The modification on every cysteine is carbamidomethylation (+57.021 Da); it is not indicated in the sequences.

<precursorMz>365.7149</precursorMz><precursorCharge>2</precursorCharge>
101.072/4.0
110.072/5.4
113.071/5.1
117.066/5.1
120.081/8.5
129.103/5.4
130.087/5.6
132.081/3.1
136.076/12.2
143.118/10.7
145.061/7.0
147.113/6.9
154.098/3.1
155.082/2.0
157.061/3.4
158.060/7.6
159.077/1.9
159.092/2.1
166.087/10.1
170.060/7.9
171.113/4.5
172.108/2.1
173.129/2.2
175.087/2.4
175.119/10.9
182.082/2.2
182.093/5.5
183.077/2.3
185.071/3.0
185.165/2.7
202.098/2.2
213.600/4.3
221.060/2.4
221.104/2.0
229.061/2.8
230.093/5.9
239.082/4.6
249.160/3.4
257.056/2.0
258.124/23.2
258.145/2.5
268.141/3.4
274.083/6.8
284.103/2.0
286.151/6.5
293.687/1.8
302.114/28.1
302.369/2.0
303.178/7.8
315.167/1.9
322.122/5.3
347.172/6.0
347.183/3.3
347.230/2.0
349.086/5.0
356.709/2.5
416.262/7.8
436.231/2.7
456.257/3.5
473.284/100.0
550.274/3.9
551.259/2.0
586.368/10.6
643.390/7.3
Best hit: SGIGIQR (99%)
Modifications: none
Formula: C30H55N11O10
Share of listed intensity explained: 45%
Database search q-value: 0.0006
Precursor neutral mass: 729.415 Da
Order not shown by the fragments: none
Fragment assignments: 175.119 -> y1 +R; 303.178 -> y2 +Q; 416.262 -> y3 +I; 473.284 -> y4 +G; 586.368 -> y5 +I; 293.687 -> y5 2+; 643.390 -> y6 +G; 145.061 -> b2 +SG; 258.145 -> b3 +I; 315.167 -> b4 +G; 286.151 -> y2-NH3; 456.257 -> y4-NH3; 117.066 -> a2; 356.709 -> prec-H2O 2+; 143.118 -> internal GI-CO; 171.113 -> internal GI; 101.072 -> immonium Q

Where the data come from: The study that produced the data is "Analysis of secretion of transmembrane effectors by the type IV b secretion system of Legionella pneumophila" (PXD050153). Taxon: Legionella pneumophila. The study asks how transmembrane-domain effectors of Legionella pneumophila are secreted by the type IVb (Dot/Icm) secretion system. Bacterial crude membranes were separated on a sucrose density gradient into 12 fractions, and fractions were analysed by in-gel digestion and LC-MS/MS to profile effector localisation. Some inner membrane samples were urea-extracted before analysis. The proteins were cleaved with trypsin. Fragmentation was carried out by HCD, with Q Exactive as the instrument.